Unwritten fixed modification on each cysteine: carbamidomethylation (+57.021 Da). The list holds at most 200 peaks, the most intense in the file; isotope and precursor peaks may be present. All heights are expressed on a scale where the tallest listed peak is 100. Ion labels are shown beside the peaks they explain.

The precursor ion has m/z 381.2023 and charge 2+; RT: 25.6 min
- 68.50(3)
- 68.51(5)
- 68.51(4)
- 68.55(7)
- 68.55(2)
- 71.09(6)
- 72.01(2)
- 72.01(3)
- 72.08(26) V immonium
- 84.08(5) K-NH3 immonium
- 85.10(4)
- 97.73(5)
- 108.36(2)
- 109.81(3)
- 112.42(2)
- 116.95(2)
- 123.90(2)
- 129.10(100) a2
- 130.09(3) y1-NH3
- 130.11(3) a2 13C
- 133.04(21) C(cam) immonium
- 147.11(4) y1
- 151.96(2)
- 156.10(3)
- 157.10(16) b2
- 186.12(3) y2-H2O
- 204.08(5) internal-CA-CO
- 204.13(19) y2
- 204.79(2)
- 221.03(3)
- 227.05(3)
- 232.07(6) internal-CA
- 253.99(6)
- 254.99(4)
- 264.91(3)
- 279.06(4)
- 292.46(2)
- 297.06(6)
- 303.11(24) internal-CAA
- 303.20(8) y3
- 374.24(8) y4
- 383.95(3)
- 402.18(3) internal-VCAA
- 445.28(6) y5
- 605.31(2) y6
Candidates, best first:
1) GVCAAVGK, very high, 99%
Modifications: only the fixed ones; Elemental formula: C31H56N10O10S; Matched intensity: 74%; Bonds covered: 6 of 7; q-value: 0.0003; Source protein: Ribosomal eL28/Mak16 domain-containing protein (CHLRE_11g467578v5, A0A2K3D7C4); Location: 87-94; Stretches of unproven order: G1-V2

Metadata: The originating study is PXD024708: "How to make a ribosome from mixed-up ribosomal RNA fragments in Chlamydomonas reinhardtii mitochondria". Species of origin: Chlamydomonas reinhardtii. The digest was prepared with trypsin. Acquired on Q Exactive.